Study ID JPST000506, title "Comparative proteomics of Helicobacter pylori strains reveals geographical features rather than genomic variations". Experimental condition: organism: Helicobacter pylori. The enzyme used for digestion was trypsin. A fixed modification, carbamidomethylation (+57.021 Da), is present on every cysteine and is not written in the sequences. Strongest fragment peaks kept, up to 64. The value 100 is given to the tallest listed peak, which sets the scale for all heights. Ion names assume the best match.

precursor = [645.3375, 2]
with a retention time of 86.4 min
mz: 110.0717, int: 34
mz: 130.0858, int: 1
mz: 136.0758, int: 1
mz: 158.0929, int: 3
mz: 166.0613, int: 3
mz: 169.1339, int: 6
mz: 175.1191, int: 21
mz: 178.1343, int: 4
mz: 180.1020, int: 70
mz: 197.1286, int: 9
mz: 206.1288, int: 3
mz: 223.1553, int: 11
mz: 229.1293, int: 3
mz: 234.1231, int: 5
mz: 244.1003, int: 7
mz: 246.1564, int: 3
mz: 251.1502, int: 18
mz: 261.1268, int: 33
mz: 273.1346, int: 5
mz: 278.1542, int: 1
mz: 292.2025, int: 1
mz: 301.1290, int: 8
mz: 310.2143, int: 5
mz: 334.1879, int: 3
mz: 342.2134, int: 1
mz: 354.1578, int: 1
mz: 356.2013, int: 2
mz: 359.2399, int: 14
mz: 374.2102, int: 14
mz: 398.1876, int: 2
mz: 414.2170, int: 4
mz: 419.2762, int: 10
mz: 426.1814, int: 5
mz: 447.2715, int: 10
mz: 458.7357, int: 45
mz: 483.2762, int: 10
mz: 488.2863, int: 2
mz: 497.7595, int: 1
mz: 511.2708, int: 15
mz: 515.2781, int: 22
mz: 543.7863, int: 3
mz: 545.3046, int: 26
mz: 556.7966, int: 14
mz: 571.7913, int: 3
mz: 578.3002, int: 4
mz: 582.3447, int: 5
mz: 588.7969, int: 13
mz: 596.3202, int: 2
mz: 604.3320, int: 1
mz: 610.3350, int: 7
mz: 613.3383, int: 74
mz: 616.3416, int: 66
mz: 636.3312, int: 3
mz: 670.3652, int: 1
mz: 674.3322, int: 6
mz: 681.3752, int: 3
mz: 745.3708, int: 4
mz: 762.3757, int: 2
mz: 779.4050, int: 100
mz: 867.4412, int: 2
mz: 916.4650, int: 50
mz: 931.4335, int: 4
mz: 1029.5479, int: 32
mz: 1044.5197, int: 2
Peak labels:
110.0717 imm. H
136.0758 imm. Y
158.0929 y1-NH3
175.1191 y1
197.1286 b2-CH4SO
223.1553 int(LH-CO)
229.1293 y2-NH3
246.1564 y2
251.1502 int(LH)
261.1268 b2
273.1346 int(HY-CO)
301.1290 int(HY)
310.2143 b3-CH4SO
342.2134 y3-NH3
356.2013 b3-H2O
359.2399 y3
374.2102 b3
398.1876 int(M(+15.99)LH)
414.2170 int(LHY)
447.2715 b4-CH4SO
458.7357 y8^2+
483.2762 a4
488.2863 y4
511.2708 b4
515.2781 y9^2+
545.3046 y5
556.7966 y10-CH4SO^2+
588.7969 y10^2+
610.3350 b5-CH4SO
613.3383 parent-CH4SO^2+
616.3416 y6
636.3312 parent-H2O^2+
674.3322 b5
681.3752 b6-CH4SO
745.3708 b6
762.3757 y7-NH3
779.4050 y7
867.4412 b8-CH4SO
916.4650 y8
931.4335 b8
1029.5479 y9
1044.5197 b9
Sequences that fit:
- LM(+15.99)LHYAGELAR [confident]
PTMs: oxidation on M2 | Precursor mass error: +0.5 ppm | Intensity explained: 83% | Backbone bonds with an ion: 10 of 10 | From protein: Urease subunit alpha (ureA, Q9ZMZ4) | Protein positions: 11-21 | Precursor neutral mass: 1288.660 Da | Order not shown by the fragments: none